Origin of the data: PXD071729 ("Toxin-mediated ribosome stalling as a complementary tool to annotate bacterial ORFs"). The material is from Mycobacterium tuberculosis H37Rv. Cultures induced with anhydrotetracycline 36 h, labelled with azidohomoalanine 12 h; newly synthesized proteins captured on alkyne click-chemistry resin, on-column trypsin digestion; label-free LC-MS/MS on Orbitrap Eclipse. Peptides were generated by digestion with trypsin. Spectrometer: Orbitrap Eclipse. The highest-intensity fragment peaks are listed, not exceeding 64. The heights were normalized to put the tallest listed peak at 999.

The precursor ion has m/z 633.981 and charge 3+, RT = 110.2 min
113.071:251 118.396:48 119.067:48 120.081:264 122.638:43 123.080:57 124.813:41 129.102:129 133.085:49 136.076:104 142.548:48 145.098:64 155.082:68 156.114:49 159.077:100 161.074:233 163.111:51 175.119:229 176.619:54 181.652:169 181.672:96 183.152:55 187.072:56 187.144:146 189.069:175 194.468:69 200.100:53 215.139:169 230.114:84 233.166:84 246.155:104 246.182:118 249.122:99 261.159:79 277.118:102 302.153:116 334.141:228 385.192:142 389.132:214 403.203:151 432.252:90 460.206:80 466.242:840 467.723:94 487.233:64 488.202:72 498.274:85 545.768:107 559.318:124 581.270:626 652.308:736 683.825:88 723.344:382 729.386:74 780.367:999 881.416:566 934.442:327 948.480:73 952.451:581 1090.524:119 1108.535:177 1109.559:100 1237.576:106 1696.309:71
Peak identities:
- 175.119: y1
- 246.155: y2
- 466.242: y4
- 581.270: y5
- 652.308: y6
- 723.344: y7
- 780.367: y8
- 881.416: y9
- 952.451: y10
- 1108.535: y12
- 1237.576: y13
- 189.069: b2
- 302.153: b3
- 403.203: b4
- 948.480: b9
- 934.442: y10-H2O
- 467.723: y10-H2O++
- 1090.524: y12-H2O
- 545.768: y12-H2O++
- 683.825: y14-H2O++
- 385.192: b4-H2O
- 498.274: b5-H2O
- 161.074: a2
- 159.077: internal TG
- 187.072: internal EG
- 187.144: internal LT-CO
- 215.139: internal LT
- 230.114: internal ATG
- 233.166: internal LF-CO
- 249.122: internal FE-CO
- 261.159: internal LF
- 277.118: internal FE
- 334.141: internal FEG
- 120.081: imm(F)
- 136.076: imm(Y)
Potential peptides:
1. GMLTLFEGVATGAADGYAR (high, 99%)
Share of listed intensity explained: 78%; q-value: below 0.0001; Protein's organism: Mycobacterium tuberculosis